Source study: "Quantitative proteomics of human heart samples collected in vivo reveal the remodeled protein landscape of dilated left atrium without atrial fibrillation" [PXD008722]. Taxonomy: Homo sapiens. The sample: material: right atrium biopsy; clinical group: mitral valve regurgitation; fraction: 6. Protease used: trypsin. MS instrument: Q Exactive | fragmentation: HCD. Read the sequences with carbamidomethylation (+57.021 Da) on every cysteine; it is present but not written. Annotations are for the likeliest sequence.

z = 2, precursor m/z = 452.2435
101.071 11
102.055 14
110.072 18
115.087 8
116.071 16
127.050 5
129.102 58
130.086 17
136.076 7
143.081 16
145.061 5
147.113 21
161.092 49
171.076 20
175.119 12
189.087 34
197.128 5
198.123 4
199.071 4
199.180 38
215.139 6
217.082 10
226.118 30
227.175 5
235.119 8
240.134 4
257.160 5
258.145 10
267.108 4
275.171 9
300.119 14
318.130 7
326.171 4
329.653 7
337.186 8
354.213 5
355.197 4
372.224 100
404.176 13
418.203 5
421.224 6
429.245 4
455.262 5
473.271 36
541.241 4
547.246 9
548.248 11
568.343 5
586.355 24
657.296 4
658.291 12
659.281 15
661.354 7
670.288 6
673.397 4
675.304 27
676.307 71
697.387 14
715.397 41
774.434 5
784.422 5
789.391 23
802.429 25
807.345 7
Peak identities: 147.113 [y1 +K]; 275.171 [y2 +Q]; 372.224 [y3 +P]; 473.271 [y4 +T]; 586.355 [y5 +I]; 715.397 [y6 +E]; 802.429 [y7 +S]; 189.087 [b2 +TS]; 318.130 [b3 +E]; 129.102 [y1-H2O]; 130.086 [y1-NH3]; 257.160 [y2-H2O]; 258.145 [y2-NH3]; 354.213 [y3-H2O]; 355.197 [y3-NH3]; 455.262 [y4-H2O]; 568.343 [y5-H2O]; 697.387 [y6-H2O]; 784.422 [y7-H2O]; 171.076 [b2-H2O]; 300.119 [b3-H2O]; 161.092 [a2]; 197.128 [internal IT-H2O]; 198.123 [internal PQ-CO]; 199.071 [internal SE-H2O]; 215.139 [internal IT]; 217.082 [internal SE]; 226.118 [internal PQ]; 101.071 [Imm-Q]; 102.055 [Imm-E]
Best match: TSEITPQK (prob. 99%)
Formula: C38H66N10O15; Calculated monoisotopic mass: 902.4709 Da; Error: +1.7 ppm; Share of listed intensity explained: 60%; Bonds covered: 7 of 7; Protein: Titin (TTN, Q8WZ42); Residues: 33884-33891; Observed mass: 902.472 Da